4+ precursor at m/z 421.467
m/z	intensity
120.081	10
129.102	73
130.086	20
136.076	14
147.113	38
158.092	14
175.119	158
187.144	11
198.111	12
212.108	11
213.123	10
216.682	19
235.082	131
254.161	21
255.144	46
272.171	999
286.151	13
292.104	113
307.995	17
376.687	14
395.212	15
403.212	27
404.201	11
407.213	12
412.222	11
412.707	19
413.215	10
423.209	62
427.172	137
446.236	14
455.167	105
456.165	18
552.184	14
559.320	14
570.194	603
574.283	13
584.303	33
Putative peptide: REHLTDEDKLNNAK (90%)
Elemental formula: C69H115N23O26
Matched intensity: 10%
Bond coverage: 7 of 13
Source protein: Plastin-1 (Pls1, Q3V0K9)
Location: 573-586
Order taken from the database: R1-E2, T5-D6, E7-K9, N11-A13
Explained peaks:
* 129.10 = y1-H2O
* 423.21 = b3
* 147.11 = y1
* 130.09 = y1-NH3
* 395.21 = a3
* 559.32 = y5
* 376.69 = b6^2
* 446.24 = y4
* 286.15 = b2
* 574.28 = y10^2
* 212.11 = b3^2
* 413.22 = b10^3

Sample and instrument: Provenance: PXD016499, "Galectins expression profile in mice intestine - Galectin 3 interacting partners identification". Organism: Mus musculus. The study asks whether glycolipid- and galectin-driven (GL-Lect) endocytosis operates in mouse intestinal enterocytes. Galectins in jejunum enterocyte lysates were enriched with lactose beads and identified by MS. His-tagged galectin-3 bound to jejunum (versus PBS alone) was pulled down with Ni-NTA to identify its binding partners. Experimental condition: strain: C57BL/6; material: jejunum enterocytes. Enzymatic digestion was performed using trypsin. For these spectra the fragmentation method was HCD.